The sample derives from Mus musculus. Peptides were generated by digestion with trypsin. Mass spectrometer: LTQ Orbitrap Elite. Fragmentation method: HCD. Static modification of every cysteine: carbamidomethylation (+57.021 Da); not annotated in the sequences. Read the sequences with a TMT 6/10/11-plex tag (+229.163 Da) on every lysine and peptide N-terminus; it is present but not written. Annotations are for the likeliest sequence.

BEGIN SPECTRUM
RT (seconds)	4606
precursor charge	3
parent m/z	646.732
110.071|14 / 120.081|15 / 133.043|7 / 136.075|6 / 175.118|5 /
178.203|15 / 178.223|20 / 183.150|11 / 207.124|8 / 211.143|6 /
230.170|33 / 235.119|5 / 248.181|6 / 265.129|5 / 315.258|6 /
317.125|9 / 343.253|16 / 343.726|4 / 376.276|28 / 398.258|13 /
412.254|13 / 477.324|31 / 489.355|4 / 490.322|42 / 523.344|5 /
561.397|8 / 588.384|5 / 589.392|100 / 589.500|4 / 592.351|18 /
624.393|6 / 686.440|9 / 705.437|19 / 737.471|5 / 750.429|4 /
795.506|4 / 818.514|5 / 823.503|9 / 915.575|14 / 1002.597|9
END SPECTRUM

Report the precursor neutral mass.
1937.174 Da, found by subtracting 1.00728 from the m/z and multiplying the difference by 3.

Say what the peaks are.
376.276 [y1], 477.324 [y2], 592.351 [y3], 705.437 [y4], 818.514 [y5], 915.575 [y6], 1002.597 [y7], 343.253 [b1], 490.322 [b2], 589.392 [b3], 686.440 [b4], 823.503 [b5], 412.254 [b5 2+], 315.258 [a1], 561.397 [a3], 795.506 [a5], 183.150 [internal PL-CO], 207.124 [internal PH-CO], 211.143 [internal PL], 235.119 [internal PH], 110.071 [imm H], 120.081 [imm F], 230.170 [intact tag]

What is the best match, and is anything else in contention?
IFVPHISPLLDTK [very strong, 99%]

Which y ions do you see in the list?
y1, y2, y3, y4, y5, y6 and y7.

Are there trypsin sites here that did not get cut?
No.